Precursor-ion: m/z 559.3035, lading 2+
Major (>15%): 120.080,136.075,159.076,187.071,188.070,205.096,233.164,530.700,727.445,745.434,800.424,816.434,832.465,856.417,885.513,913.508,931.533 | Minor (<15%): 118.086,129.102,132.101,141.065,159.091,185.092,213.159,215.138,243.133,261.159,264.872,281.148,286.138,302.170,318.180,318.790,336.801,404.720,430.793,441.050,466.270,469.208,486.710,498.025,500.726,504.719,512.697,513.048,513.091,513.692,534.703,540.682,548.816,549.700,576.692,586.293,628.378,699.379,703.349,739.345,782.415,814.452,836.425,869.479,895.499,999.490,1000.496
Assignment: GEVSGRITLW (confidence 99%)
Modified residues: none | Elemental formula: C50H80N14O15 | Calculated mass: 1116.5928 Da | Precursor error: -0.3 ppm | Explained intensity: 52% | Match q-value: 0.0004 | Measured neutral mass: 1116.592 Da | Residues the ladder does not order: G1-E2, G5-R6
Peak annotations:
  159.076 a2
  159.091 imm W
  187.071 b2
  205.096 y1
  215.138 int(IT)
  286.138 b3
  318.180 y2
  466.270 y8++
  586.293 b6
  699.379 b7
  745.434 y6
  782.415 b8-H2O
  800.424 b8
  814.452 y7-H2O
  832.465 y7
  885.513 a9
  895.499 b9-H2O
  913.508 b9
  931.533 y8

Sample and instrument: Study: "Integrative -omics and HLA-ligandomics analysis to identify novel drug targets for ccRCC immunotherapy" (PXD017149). Species: Homo sapiens. Sample conditions: material: tumor tissue; clinical group: clear cell renal cell carcinoma; extract: HLA class I peptides (W6/32 immunoprecipitation). No protease was added before measurement. For these measurements the instrument was LTQ Orbitrap and fragmentation was done by HCD.